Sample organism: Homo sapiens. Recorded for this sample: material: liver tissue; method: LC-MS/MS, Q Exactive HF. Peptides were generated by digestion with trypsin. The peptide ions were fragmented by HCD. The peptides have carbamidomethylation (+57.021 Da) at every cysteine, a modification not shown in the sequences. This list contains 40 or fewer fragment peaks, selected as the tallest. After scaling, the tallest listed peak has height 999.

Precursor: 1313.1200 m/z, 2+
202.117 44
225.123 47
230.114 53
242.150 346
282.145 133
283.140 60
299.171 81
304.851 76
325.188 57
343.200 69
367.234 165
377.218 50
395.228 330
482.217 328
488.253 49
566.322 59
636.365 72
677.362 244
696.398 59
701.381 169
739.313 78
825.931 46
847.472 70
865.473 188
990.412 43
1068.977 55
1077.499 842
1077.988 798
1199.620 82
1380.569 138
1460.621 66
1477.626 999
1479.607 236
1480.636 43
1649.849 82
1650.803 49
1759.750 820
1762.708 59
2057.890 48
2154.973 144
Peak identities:
m/z 482.22: y3
m/z 1380.57: y11
m/z 1477.63: y12
m/z 739.31: y12 2+
m/z 1759.75: y15
m/z 1077.50: y19 2+
m/z 242.15: b2
m/z 343.20: b3
m/z 865.47: b8
m/z 1460.62: y12-NH3
m/z 1068.98: y19-NH3 2+
m/z 225.12: b2-NH3
m/z 325.19: b3-H2O
m/z 847.47: b8-H2O
m/z 202.12: internal-QT-CO
m/z 230.11: internal-QT
m/z 282.15: internal-PPS
m/z 283.14: internal-PGQ
m/z 395.23: internal-PPSL
Call: LQTQPPSLPGQPPMYSGTFDCFR isolated at M+1, probability 90%
Mods: only the fixed ones
Bond coverage: 7 of 22
Protein match: Mitochondrial carnitine/acylcarnitine carrier protein (SLC25A20, O43772)
Protein positions: 38-60
Protein's organism: Homo sapiens
Observed mass: 2624.225 Da (M+1 peak)